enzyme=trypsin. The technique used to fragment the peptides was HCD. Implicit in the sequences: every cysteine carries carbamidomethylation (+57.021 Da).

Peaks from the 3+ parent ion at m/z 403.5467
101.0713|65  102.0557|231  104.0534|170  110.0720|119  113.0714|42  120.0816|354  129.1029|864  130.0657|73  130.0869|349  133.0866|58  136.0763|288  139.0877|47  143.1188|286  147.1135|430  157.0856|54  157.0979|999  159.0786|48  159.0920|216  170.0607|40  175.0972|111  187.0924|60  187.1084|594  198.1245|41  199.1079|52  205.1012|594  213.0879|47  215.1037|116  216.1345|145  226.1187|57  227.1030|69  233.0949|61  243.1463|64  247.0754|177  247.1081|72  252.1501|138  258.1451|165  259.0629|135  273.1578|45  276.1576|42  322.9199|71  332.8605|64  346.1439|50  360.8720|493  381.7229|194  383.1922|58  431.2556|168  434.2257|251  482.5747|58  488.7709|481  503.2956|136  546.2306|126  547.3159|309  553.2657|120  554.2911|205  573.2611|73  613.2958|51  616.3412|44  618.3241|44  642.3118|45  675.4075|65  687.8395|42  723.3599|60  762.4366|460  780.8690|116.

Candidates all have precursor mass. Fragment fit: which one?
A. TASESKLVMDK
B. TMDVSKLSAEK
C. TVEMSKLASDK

Chosen: B (TMDVSKLSAEK). Matching the b and y ions to the spectrum gives 2 for A, 11 for B and 2 for C.

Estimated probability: 99%
What each peak is:
y(1)	147.1135
y(2)	276.1576
y(4)	434.2257
y(5)	547.3159
y(6)	675.4075
y(7)	762.4366
y(7)(2+)	381.7229
y(8)(2+)	431.2556
y(9)(2+)	488.7709
y(10)(2+)	554.2911
b(2)	233.0949
y(1)-18	129.1029
y(1)-17	130.0869
y(2)-18	258.1451
y(2)-17(2+)	130.0657
a(2)	205.1012
internal-MDV	346.1439
immonium E	102.0557
immonium M	104.0534